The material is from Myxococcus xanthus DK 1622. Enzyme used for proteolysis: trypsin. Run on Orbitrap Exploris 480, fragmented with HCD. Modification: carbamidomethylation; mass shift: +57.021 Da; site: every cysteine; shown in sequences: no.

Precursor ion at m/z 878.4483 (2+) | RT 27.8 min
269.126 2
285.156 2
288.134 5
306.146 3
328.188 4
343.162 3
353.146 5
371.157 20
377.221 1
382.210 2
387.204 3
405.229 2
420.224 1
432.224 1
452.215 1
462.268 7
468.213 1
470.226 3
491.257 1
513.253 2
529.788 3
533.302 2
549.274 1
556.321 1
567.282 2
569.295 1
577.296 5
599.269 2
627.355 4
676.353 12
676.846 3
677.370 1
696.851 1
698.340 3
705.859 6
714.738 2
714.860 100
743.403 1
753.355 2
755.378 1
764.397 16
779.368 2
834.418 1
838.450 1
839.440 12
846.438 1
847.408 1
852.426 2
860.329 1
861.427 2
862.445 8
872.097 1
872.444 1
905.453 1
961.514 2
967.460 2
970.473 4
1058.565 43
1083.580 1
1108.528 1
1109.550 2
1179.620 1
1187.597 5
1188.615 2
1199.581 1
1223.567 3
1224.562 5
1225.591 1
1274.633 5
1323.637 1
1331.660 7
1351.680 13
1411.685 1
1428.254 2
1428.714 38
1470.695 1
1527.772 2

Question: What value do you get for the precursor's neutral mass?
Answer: 1754.882 Da; that is (m/z − 1.00728) times 2.

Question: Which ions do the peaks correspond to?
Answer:
462.268  y4
577.296  y5
862.445  y7
961.514  y8
1058.565  y9
529.788  y9++
1187.597  y10
1274.633  y11
1331.660  y12
1428.714  y13
714.860  y13++
1527.772  y14
764.397  y14++
328.188  b3
569.295  b6
698.340  b7
1179.620  b11
1411.685  y13-NH3
705.859  y13-H2O++
371.157  internal PGSE
468.213  internal PGSEP
567.282  internal PGSEPV

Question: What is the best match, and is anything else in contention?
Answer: VEVPGSEPVWVDTSVR, almost certain
Likely co-fragmented peptide: VGQFVDGFENAVSGTAR, charge 2, m/z 877.43; its peaks: b3 285.156, b4 432.224, y5 491.257, y12 1223.567